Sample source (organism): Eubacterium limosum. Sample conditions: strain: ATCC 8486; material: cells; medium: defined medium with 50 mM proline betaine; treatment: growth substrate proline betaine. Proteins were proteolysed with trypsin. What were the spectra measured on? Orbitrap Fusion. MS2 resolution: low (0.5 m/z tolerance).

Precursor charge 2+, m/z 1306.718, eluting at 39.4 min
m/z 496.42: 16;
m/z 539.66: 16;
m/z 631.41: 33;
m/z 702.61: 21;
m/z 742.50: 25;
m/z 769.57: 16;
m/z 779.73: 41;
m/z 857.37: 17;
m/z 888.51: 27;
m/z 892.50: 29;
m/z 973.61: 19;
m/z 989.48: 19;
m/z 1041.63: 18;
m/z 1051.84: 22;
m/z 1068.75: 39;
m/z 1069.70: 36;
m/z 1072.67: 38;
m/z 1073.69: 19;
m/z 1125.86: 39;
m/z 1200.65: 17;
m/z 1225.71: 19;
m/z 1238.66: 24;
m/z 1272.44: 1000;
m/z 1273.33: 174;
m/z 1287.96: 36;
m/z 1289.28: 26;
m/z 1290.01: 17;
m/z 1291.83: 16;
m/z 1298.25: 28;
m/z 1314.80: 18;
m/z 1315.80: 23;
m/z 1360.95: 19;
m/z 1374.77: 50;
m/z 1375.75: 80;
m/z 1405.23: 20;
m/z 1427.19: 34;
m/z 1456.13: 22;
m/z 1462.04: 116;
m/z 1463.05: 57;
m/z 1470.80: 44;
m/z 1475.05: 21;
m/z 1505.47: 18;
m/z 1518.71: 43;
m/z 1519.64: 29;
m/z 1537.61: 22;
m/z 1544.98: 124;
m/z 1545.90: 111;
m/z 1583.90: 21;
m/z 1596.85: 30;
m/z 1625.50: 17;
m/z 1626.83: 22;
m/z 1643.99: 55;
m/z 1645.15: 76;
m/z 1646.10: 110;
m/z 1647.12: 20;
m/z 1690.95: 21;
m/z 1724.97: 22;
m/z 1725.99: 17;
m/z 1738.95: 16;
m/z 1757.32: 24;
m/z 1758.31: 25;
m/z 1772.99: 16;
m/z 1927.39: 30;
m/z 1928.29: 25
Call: EVAKEEGLLVGISSGAALWAATQLAK
Estimated confidence: highly likely
PTMs: none
Elemental formula: C117H194N30O37
Calculated mass: 2611.4221 Da
Cleavages seen: 9 of 25
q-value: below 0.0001
Order not fixed by the main ion series: E1-E6, G7-L9, G11-I12, S14-A16, A17-L18, A21-K26
Explained peaks:
m/z 496.42: 16 ?;
m/z 539.66: 16 ?;
m/z 631.41: 33 y6;
m/z 702.61: 21 y7;
m/z 742.50: 25 ?;
m/z 769.57: 16 ?;
m/z 779.73: 41 ?;
m/z 857.37: 17 ?;
m/z 888.51: 27 y8;
m/z 892.50: 29 ?;
m/z 973.61: 19 ?;
m/z 989.48: 19 ?;
m/z 1041.63: 18 ?;
m/z 1051.84: 22 b10-17;
m/z 1068.75: 39 b10;
m/z 1069.70: 36 ?;
m/z 1072.67: 38 y10;
m/z 1073.69: 19 y10 isotope;
m/z 1125.86: 39 ?;
m/z 1200.65: 17 ?;
m/z 1225.71: 19 ?;
m/z 1238.66: 24 b12;
m/z 1272.44: 1000 ?;
m/z 1273.33: 174 ?;
m/z 1287.96: 36 y13;
m/z 1289.28: 26 ?;
m/z 1290.01: 17 ?;
m/z 1291.83: 16 ?;
m/z 1298.25: 28 ?;
m/z 1314.80: 18 ?;
m/z 1315.80: 23 ?;
m/z 1360.95: 19 ?;
m/z 1374.77: 50 y14;
m/z 1375.75: 80 ?;
m/z 1405.23: 20 ?;
m/z 1427.19: 34 ?;
m/z 1456.13: 22 ?;
m/z 1462.04: 116 ?;
m/z 1463.05: 57 ?;
m/z 1470.80: 44 y15-17;
m/z 1475.05: 21 ?;
m/z 1505.47: 18 ?;
m/z 1518.71: 43 ?;
m/z 1519.64: 29 ?;
m/z 1537.61: 22 ?;
m/z 1544.98: 124 y16;
m/z 1545.90: 111 y16 isotope;
m/z 1583.90: 21 a17;
m/z 1596.85: 30 ?;
m/z 1625.50: 17 ?;
m/z 1626.83: 22 ?;
m/z 1643.99: 55 y17;
m/z 1645.15: 76 ?;
m/z 1646.10: 110 ?;
m/z 1647.12: 20 ?;
m/z 1690.95: 21 ?;
m/z 1724.97: 22 b18;
m/z 1725.99: 17 b18 isotope;
m/z 1738.95: 16 ?;
m/z 1757.32: 24 ?;
m/z 1758.31: 25 ?;
m/z 1772.99: 16 ?;
m/z 1927.39: 30 y20;
m/z 1928.29: 25 y20 isotope